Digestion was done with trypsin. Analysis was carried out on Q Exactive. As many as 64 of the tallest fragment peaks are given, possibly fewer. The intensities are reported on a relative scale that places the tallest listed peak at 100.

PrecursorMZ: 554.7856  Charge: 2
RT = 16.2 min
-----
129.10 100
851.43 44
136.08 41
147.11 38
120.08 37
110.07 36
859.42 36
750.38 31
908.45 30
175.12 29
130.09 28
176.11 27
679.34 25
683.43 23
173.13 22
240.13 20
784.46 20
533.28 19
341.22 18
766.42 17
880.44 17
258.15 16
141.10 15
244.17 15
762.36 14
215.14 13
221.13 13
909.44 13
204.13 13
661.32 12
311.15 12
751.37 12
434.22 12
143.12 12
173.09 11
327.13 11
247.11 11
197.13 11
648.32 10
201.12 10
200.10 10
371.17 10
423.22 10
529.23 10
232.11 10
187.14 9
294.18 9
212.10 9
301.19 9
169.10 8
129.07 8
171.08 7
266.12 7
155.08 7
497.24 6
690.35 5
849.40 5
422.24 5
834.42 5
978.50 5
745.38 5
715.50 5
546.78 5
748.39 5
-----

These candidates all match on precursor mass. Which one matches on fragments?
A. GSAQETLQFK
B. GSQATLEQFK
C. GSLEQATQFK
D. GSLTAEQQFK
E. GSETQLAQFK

GSLTAEQQFK, choice D. Matched b and y ion counts: 3 for A, 3 for B, 5 for C, 7 for D and 3 for E.

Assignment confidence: 0.99
Identified fragments: 120.08 (imm(F)); 129.10 (y1-H2O); 130.09 (y1-NH3); 147.11 (y1); 240.13 (b3-H2O); 258.15 (b3); 294.18 (y2); 422.24 (y3); 533.28 (y4-NH3); 661.32 (y5-H2O); 679.34 (y5); 750.38 (y6); 851.43 (y7)